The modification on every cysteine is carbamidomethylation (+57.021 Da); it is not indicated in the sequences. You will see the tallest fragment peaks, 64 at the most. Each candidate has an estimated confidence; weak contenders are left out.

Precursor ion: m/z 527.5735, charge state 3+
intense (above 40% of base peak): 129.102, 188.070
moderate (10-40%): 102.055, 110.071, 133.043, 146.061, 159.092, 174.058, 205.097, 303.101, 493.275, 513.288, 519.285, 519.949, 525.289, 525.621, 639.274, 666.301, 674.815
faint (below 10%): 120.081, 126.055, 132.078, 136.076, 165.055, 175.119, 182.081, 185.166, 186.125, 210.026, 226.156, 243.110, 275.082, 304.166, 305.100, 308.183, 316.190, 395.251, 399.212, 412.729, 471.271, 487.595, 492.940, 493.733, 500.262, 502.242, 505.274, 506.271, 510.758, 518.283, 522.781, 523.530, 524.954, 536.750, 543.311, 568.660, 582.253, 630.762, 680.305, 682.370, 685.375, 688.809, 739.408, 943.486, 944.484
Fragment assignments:
205.097	y1 +W
304.166	y2 +V
243.110	b2 +NQ
399.212	b3 +R
500.262	b4 +T
685.375	b6 +GK
502.242	b9(2+) +CSA
582.253	b10(2+) +C
639.274	b11(2+) +N
688.809	b12(2+) +V
493.733	b9-NH3(2+)
630.762	b11-NH3(2+)
680.305	b12-NH3(2+)
133.043	immonium C(cam)
159.092	immonium W
Rank 1: NQRTGKCSACNVW
Confidence: 99%
Also possible: n/a
Modified residues: only the fixed ones
Monoisotopic mass: 1579.6984 Da
Precursor error: +0.2 ppm
Share of listed intensity explained: 22%
Bonds covered: 8 of 12
From protein: Cold shock domain-containing protein E1 (CSDE1, O75534)
Location: 724-736
Order not shown by the fragments: N1-Q2, G5-K6, C7-A9

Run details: Organism(s): Homo sapiens. Experimental condition: material: prefrontal cortex, sarkosyl-insoluble filament extract; clinical group: FTLD-TDP type C; extract: sarkosyl-insoluble, chymotrypsin digest; fraction: 3. Protease for the digest: chymotrypsin. Instrument = Q Exactive Plus; fragmentation = HCD.